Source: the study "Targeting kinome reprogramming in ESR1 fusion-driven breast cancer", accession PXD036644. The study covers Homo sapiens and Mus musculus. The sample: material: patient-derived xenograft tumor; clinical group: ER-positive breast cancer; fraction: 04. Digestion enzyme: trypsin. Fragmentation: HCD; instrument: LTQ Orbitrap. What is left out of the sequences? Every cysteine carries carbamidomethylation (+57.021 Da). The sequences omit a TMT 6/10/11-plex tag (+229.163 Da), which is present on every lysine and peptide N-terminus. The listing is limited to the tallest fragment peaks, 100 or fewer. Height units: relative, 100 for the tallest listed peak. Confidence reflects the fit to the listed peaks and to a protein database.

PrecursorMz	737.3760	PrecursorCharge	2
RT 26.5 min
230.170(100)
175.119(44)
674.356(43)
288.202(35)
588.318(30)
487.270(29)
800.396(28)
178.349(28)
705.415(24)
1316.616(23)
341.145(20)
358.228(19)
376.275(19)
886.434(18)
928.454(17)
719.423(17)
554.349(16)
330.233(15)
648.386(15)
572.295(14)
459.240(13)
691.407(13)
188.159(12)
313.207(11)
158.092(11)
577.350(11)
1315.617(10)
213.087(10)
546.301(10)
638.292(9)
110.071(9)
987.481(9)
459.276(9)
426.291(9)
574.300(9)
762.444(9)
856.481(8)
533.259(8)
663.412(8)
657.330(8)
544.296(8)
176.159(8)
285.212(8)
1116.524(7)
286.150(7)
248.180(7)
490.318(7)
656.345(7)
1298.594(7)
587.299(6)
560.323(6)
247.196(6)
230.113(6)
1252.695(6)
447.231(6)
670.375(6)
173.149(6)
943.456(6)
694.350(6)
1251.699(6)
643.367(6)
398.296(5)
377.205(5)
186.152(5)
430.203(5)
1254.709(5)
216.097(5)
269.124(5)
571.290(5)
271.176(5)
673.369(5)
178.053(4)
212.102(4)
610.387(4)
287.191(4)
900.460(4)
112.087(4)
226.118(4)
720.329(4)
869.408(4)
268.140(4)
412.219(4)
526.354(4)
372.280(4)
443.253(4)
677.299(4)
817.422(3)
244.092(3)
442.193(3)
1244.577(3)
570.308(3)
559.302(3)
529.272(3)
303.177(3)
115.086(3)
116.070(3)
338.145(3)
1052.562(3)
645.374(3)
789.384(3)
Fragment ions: y1 +R = 175.119; y2 +Q = 303.177; y4 +GS = 447.231; y5 +V = 546.301; y6 +Q = 674.356; y7 +D = 789.384; y8 +P = 886.434; y9 +T = 987.481; y10 +E = 1116.524; b1 +Q = 358.228; b2 +E = 487.270; b3 +T = 588.318; b5 +PD = 800.396; b6 +Q = 928.454; y1-NH3 = 158.092; y2-NH3 = 286.150; y4-NH3 = 430.203; y5-NH3 = 529.272; y6-H2O = 656.345; y6-NH3 = 657.330; y8-NH3 = 869.408; b3-H2O = 570.308; b3-NH3 = 571.290; a1 = 330.233; a2 = 459.276; a3 = 560.323; a6 = 900.460; int(PDQ) = 341.145; int(TPDQ) = 442.193; Imm-R-NH3 = 112.087; cleaved tag = 230.170
Match: QETPDQVGSQR, near certain, 99%
Modified residues: only the fixed ones
Monoisotopic mass: 1472.7422 Da
Share of listed intensity explained: 46%
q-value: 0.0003
From protein: Protein kinase C epsilon type (PRKCE, Q02156)
Location: 226-236
Organism: Homo sapiens
Stretches of unproven order: G8-S9